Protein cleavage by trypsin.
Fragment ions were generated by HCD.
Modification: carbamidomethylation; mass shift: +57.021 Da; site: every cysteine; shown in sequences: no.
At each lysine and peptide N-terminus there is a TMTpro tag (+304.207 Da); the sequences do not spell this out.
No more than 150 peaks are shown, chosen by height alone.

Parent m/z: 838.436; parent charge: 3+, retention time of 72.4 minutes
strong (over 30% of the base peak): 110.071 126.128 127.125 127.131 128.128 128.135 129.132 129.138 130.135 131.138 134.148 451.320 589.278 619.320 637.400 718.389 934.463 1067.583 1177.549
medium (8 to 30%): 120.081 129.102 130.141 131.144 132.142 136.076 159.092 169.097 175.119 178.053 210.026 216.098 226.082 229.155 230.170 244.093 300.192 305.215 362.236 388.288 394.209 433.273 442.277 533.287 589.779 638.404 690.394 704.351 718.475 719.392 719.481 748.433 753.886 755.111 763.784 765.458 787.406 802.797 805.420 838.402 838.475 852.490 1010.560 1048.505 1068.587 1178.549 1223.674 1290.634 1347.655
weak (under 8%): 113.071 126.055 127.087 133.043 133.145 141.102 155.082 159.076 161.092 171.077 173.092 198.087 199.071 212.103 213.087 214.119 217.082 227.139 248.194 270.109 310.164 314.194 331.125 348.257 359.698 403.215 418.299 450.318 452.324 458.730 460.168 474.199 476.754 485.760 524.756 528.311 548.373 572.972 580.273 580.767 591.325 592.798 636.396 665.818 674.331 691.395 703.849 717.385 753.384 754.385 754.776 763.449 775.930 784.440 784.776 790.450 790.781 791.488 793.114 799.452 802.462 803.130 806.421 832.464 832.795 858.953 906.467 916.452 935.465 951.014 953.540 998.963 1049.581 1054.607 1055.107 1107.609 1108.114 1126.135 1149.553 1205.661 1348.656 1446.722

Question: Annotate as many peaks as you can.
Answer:
* 451.32 = y1
* 637.40 = y2
* 765.46 = y3
* 852.49 = y4
* 953.54 = y5
* 1010.56 = y6
* 1067.58 = y7
* 1223.67 = y9
* 362.24 = b1
* 619.32 = b3
* 718.39 = b4
* 805.42 = b5
* 934.46 = b6
* 1048.51 = b7
* 1177.55 = b8
* 1290.63 = b9
* 1347.66 = b10
* 1446.72 = b11
* 748.43 = y3-17
* 1205.66 = y9-18
* 787.41 = b5-18
* 916.45 = b6-18
* 591.33 = a3
* 690.39 = a4
* 906.47 = a6
* 1149.55 = a8
* 159.08 = int(GT)
* 198.09 = int(SQ-18)
* 199.07 = int(SE-18)
* 214.12 = int(GVG)
* 216.10 = int(SQ)
* 217.08 = int(SE)
* 226.08 = int(EN-18)
* 244.09 = int(EN)
* 331.13 = int(SEN)
* 460.17 = int(SENE)
* 133.04 = Imm-C(cam)
* 159.09 = Imm-W
* 305.22 = tag ion
* 126.13 = reporter
* 127.13 = reporter
* 127.13 = reporter
* 128.13 = reporter
* 128.14 = reporter
* 129.13 = reporter
* 129.14 = reporter
* 130.14 = reporter
* 130.14 = reporter
* 131.14 = reporter
* 131.14 = reporter
* 132.14 = reporter
* 133.15 = reporter
* 134.15 = reporter
* 452.32 = y1 isotope
* 638.40 = y2 isotope
* 691.40 = a4 isotope
* 719.39 = b4 isotope
* 806.42 = b5 isotope
* 935.47 = b6 isotope
* 1068.59 = y7 isotope
* 1178.55 = b8 isotope
* 1348.66 = b10 isotope

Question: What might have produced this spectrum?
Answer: GPCVSENELGVGGTSQWK
Posterior probability: 0.99

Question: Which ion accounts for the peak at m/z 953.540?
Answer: m/z 953.540 is due to y5, that is, the last 5 residues (TSQWK), charge 1+.

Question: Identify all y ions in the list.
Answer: y1, y2, y3, y4, y5, y6, y7 and y9.